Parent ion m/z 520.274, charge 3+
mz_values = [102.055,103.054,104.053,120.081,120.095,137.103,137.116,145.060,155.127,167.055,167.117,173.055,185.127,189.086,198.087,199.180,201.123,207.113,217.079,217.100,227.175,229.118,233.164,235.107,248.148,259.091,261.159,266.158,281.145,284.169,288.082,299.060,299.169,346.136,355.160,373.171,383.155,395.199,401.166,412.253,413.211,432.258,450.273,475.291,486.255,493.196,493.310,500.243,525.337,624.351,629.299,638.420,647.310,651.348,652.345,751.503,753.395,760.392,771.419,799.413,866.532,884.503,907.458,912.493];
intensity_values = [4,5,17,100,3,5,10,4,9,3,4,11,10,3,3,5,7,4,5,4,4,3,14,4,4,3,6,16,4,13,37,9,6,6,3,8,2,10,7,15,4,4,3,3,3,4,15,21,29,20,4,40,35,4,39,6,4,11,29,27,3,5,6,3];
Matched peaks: 120.081 (F immonium) | 652.345 (b6) | 647.310 (y5) | 771.419 (a7) | 799.413 (b7) | 500.243 (y4) | 624.351 (a6) | 104.053 (M immonium) | 266.158 (y2-H2O) | 284.169 (y2) | 760.392 (y6) | 137.116 (y1-H2O) | 395.199 (y3-H2O) | 155.127 (y1) | 907.458 (y7) | 261.159 (b5++) | 217.079 (internal-SE) | 884.503 (a8) | 432.258 (b4-H2O) | 413.211 (y3) | 102.055 (E immonium) | 235.107 (internal-FS) | 629.299 (y5-H2O) | 207.113 (internal-FS-CO) | 259.091 (internal-EE) | 912.493 (b8) | 189.086 (internal-SE-CO)
Assignment: R(+10.01)PVSAMFIFSEEK(+8.01) - firm
Mods: a heavy SILAC label on R1 and a heavy SILAC label on K13
Elemental formula: C58[13C]12H109N11[15N]6O20S
Intensity explained: 58%
Bonds covered: 8 of 12
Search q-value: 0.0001
Source protein: Nucleolar transcription factor 1 (UBTF, P17480)
Order taken from the database: R1-A5

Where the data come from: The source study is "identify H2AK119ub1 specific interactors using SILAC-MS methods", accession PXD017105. Sample species: Homo sapiens. Conditions of this sample: strain: HEK293T; material: nuclear extract pull-down; extract: mononucleosome pull-down, in-gel digest; bait: H2AK119ub1 mononucleosome and unmodified H2A mononucleosome mixed. enzyme=trypsin. The measurements used Q Exactive as the mass spectrometer and HCD for fragmentation.